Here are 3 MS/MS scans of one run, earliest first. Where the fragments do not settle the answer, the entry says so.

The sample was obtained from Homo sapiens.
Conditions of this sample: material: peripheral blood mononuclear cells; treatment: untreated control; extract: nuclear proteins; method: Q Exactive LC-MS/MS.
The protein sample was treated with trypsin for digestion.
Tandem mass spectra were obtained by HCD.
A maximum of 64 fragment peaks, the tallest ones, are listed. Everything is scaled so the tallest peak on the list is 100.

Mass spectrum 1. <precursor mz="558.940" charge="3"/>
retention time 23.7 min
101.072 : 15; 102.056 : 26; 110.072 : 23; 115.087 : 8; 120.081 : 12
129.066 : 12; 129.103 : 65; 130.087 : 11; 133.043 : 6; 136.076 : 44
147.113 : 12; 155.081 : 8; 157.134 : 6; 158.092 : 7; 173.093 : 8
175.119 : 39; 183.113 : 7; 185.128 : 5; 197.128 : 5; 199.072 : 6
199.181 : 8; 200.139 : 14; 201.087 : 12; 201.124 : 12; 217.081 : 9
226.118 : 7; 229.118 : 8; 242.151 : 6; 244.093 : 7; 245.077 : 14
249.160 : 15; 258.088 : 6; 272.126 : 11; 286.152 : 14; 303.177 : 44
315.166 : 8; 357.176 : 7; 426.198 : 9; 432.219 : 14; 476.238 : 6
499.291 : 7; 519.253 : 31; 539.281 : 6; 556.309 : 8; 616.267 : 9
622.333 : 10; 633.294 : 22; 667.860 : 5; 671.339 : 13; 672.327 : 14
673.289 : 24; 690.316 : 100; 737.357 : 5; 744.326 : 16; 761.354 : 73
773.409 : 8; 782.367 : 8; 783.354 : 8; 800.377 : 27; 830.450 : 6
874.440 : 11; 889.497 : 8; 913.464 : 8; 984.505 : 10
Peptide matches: {"AKDLQDELAGNSEQR picked at isotope +1": 0.90}
From protein: Structural maintenance of chromosomes protein 3 (SMC3, Q9UQE7)
Residues: 309-323
Neutral mass: 1673.798 Da (M+1 peak)
Stretches of unproven order: A1-K2, L4-Q5
Assignments: 690.316 [y6], 761.354 [y7], 303.177 [y2], 175.119 [y1], 519.253 [y4], 800.377 [b7], 102.056 [E immonium], 673.289 [y6-NH3], 633.294 [y5], 744.326 [y7-NH3], 101.072 [Q immonium], 200.139 [b2], 245.077 [int DE], 432.219 [y3], 286.152 [y2-NH3], 671.339 [b6], 129.066 [int AG], 201.124 [int DL-CO], 874.440 [y8], 984.505 [b9], 217.081 [int SE], 616.267 [y5-NH3], 315.166 [b3], 913.464 [b8], 556.309 [b5], 782.367 [b7-H2O], 783.354 [b7-NH3], 229.118 [int DL], 357.176 [int DLQ], 244.093 [int QD], 183.113 [b2-NH3], 158.092 [y1-NH3], 199.072 [int SE-H2O], 157.134 [int LA-CO], 242.151 [int LQ], 539.281 [b5-NH3], 185.128 [int LA]

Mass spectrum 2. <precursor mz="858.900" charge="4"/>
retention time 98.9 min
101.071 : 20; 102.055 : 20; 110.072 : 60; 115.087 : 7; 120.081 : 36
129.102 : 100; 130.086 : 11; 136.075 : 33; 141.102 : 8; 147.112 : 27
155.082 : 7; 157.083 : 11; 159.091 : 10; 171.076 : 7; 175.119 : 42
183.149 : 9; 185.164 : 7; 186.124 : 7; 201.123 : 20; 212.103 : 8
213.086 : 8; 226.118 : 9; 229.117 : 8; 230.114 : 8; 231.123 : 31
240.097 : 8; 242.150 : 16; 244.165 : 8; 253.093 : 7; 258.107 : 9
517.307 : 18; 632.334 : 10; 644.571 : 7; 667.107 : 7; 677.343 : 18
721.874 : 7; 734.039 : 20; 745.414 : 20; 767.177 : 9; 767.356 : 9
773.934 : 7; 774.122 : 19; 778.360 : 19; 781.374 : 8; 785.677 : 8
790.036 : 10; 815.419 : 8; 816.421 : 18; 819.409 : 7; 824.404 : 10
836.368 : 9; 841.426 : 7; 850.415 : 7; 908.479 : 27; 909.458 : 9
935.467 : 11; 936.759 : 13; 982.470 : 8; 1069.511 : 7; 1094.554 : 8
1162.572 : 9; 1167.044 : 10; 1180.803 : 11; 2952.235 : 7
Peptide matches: {"KVGEEQGQEN[Deamidated]PPDHDPIHDQSWYLDQTLR": 0.40, "KVGEEQ[Deamidated]GQENPPDHDPIHDQSWYLDQTLR": 0.20, "KVGEEQGQ[Deamidated]ENPPDHDPIHDQSWYLDQTLR": 0.15, "KVGEEQGQENPPDHDPIHDQSWYLDQTLR picked at isotope +1": 0.10}
From protein: Lysine-specific demethylase 3B (KDM3B, Q7LBC6)
Residues: 1631-1659
Neutral mass: 3431.571 Da
Assignments for the leading candidate: 110.072 [H immonium], 175.119 [y1], 136.075 [Y immonium], 908.479 [y7], 745.414 [y6], 101.071 [Q immonium], 102.055 [E immonium], 778.360 [y19(3+)], 517.307 [y4], 632.334 [y5], 159.091 [W immonium], 1167.044 [y19(2+)], 781.374 [y12(2+)], 1094.554 [y8], 186.124 [y3-H2O(2+)]

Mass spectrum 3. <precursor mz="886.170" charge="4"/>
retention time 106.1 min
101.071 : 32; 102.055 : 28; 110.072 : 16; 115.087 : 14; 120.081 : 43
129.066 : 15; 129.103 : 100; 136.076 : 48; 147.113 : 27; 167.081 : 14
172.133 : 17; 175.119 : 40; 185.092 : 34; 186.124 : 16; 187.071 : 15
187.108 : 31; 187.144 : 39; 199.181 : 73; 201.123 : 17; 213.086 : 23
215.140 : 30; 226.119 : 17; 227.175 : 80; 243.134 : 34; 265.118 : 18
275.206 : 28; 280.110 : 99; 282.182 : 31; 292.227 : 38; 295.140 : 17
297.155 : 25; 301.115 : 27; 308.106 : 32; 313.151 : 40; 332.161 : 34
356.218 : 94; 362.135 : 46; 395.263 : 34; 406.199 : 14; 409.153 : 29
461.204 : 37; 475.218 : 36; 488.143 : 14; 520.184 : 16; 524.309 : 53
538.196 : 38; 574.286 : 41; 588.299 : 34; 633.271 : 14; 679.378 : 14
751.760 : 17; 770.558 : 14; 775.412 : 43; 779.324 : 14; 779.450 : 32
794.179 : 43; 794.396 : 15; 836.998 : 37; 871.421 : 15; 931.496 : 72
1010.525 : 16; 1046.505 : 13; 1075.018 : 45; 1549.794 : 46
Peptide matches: {"C[Carbamidomethyl]FTEIQGEN[Deamidated]VTLGDDPSQPQTTISKDQFEKK": 0.70, "C[Carbamidomethyl]FTEIQ[Deamidated]GENVTLGDDPSQPQTTISKDQFEKK": 0.10}
The peaks do not settle the modification site.
From protein: CREB-binding protein (CREBBP, Q92793)
Residues: 1240-1270
Neutral mass: 3540.651 Da
Assignments for the leading candidate: 129.103 [y1-H2O], 280.110 [a2], 931.496 [y16(2+)], 1549.794 [y13], 1075.018 [y19(2+)], 775.412 [y13(2+)], 120.081 [F immonium], 313.151 [int PSQ], 538.196 [b4], 101.071 [Q immonium], 308.106 [b2], 409.153 [b3], 102.055 [E immonium], 275.206 [y2], 147.113 [y1], 295.140 [int PSQ-H2O], 520.184 [b4-H2O], 794.396 [y6], 633.271 [b5-H2O], 779.324 [b6], 679.378 [y5], 1046.505 [y18(2+)]